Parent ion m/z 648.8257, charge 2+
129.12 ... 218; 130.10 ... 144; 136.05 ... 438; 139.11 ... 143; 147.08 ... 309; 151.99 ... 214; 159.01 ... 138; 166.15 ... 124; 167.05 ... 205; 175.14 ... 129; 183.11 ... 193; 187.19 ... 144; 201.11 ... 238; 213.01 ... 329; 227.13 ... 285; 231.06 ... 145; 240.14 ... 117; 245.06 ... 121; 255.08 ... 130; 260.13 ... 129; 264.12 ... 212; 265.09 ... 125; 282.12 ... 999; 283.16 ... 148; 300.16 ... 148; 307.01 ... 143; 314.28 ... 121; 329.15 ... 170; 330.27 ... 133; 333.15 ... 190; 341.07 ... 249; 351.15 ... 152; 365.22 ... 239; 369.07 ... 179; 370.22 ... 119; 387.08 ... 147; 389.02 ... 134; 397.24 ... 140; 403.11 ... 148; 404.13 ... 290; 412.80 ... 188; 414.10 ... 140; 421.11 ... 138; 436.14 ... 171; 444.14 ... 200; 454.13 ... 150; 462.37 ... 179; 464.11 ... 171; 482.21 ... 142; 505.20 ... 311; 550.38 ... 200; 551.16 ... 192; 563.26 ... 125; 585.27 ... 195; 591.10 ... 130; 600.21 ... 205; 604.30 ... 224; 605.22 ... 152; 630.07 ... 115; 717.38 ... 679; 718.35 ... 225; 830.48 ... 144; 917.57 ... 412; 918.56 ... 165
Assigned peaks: 147.08: y1 | 167.05: b2-H3PO4 | 282.12: b3-H3PO4 | 333.15: y3 | 369.07: b4-H3PO4 | 404.13: y4 | 482.21: b5-H3PO4 | 505.20: y5 | 604.30: y6 | 717.38: y7 | 718.35: y7 iso1 | 830.48: y8 | 917.57: y9 | 918.56: y9 iso1
Interpretation: S(+79.97)PDSILVTASVK (prob. 90%); else SPDS(+79.97)ILVTASVK (prob. 5%)
Localization is not certain.
PTMs: phosphorylation on S1; Mass error: -0.4 ppm; Share of listed intensity explained: 34%; Protein match: Serine/threonine-protein kinase Sgk1 (Sgk1, Q9WVC6); Position in protein: 401-412; Taxon: Mus musculus

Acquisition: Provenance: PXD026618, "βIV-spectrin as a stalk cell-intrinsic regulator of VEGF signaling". In terms of species, the sample is from Mus musculus. Conditions of this sample: material: endothelial cells; extract: phosphopeptide enrichment, TiO2. Source instrument: Orbitrap Fusion Lumos. The fragment scans are low resolution (about ±0.5 m/z).